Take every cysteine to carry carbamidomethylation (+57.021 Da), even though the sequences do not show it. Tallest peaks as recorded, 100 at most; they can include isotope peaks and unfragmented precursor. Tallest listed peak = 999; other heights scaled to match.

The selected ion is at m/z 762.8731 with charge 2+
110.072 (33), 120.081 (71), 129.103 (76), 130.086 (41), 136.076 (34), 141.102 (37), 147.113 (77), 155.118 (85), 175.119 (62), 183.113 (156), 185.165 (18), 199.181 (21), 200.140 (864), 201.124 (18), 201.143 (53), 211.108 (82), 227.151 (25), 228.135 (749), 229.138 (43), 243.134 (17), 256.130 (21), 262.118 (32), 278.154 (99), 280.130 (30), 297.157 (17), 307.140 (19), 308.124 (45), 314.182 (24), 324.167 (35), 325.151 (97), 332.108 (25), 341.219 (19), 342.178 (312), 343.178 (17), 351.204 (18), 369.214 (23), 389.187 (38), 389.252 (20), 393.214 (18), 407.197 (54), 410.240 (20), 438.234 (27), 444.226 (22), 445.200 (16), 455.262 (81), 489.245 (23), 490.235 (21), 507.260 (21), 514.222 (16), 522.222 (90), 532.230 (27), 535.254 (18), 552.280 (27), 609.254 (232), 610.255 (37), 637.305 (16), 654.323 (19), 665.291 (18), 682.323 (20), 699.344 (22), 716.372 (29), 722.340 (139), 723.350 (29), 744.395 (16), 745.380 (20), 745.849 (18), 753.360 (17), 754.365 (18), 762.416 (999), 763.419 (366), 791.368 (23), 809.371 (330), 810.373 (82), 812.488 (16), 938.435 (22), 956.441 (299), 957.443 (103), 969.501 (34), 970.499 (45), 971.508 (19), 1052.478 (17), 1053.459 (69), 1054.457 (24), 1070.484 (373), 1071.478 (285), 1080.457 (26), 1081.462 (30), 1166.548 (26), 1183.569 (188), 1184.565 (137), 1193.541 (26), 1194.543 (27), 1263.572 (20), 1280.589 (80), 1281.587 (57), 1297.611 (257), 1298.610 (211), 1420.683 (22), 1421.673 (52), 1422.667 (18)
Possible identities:
* NLNLNFSLSDEMK	very high
Chemical formula: C65H105N17O23S
Calculated monoisotopic mass: 1523.7290 Da
Mass error: +1.7 ppm
Cleavages seen: 11 of 12
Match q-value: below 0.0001
Stretches of unproven order: N1-L2
Peak identities: 120.08 [immonium F], 129.10 [y1-H2O], 130.09 [y1-NH3], 147.11 [y1], 183.11 [int SL-H2O], 200.14 [a2], 201.12 [int SL], 201.14 [a2 isotope], 211.11 [b2-NH3], 228.14 [b2], 229.14 [b2 isotope], 262.12 [int NF], 278.15 [y2], 314.18 [a3], 324.17 [b3-H2O], 325.15 [b3-NH3], 332.11 [int SDE], 341.22 [int LNL], 342.18 [b3], 343.18 [b3 isotope], 389.19 [y3-H2O], 407.20 [y3], 438.23 [b4-NH3], 445.20 [int LSDE], 455.26 [b4], 489.25 [int NLNF], 522.22 [y4], 552.28 [b5-NH3], 609.25 [y5], 610.26 [y5 isotope], 699.34 [b6-NH3], 716.37 [b6], 722.34 [y6], 723.35 [y6 isotope], 754.37 [precursor-NH3^2+], 791.37 [y7-H2O], 809.37 [y7], 810.37 [y7 isotope], 938.44 [y8-H2O], 956.44 [y8], 957.44 [y8 isotope], 1052.48 [y9-H2O], 1053.46 [y9-NH3], 1054.46 [y9-NH3 isotope], 1070.48 [y9], 1071.48 [y9 isotope], 1166.55 [y10-NH3], 1183.57 [y10], 1184.57 [y10 isotope], 1280.59 [y11-NH3], 1281.59 [y11-NH3 isotope], 1297.61 [y11], 1298.61 [y11 isotope]

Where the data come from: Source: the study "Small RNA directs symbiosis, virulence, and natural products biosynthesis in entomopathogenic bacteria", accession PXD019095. The specimen is from Photorhabdus laumondii. Digest: trypsin. Instrument | Q Exactive.